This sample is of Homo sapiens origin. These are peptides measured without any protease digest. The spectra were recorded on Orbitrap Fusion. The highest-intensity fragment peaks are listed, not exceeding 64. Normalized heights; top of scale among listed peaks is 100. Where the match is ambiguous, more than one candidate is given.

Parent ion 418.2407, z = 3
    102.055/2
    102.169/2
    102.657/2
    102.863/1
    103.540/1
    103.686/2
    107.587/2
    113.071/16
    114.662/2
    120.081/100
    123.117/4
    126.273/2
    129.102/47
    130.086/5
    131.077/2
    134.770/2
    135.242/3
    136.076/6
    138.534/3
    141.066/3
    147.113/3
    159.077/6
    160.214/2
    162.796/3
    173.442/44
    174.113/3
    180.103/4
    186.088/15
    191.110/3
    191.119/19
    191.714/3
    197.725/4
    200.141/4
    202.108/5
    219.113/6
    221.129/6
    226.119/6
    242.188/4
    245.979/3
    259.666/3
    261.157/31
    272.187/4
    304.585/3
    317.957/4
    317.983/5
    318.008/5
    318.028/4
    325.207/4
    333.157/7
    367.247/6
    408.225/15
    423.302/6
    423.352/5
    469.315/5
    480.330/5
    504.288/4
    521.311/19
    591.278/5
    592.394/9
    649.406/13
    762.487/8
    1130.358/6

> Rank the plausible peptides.
GTFANIKLFNK (0.99)

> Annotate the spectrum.
- immonium F, 120.08
- y1-18, 129.10
- y1-17, 130.09
- b2-18, 141.07
- y1, 147.11
- b2, 159.08
- internal-AN, 186.09
- internal-FA-28, 191.12
- internal-FA, 219.11
- internal-IK, 242.19
- y2, 261.16
- y5^2+, 325.21
- internal-FAN, 333.16
- y3, 408.23
- internal-NIKL, 469.32
- y4-17, 504.29
- y4, 521.31
- y5, 649.41
- y6, 762.49

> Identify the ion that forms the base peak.
It is immonium F at m/z 120.081: the immonium ion of phenylalanine.

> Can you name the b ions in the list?
b2.

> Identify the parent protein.
Iron-responsive element-binding protein 2 (IREB2, P48200), residues 797 to 807.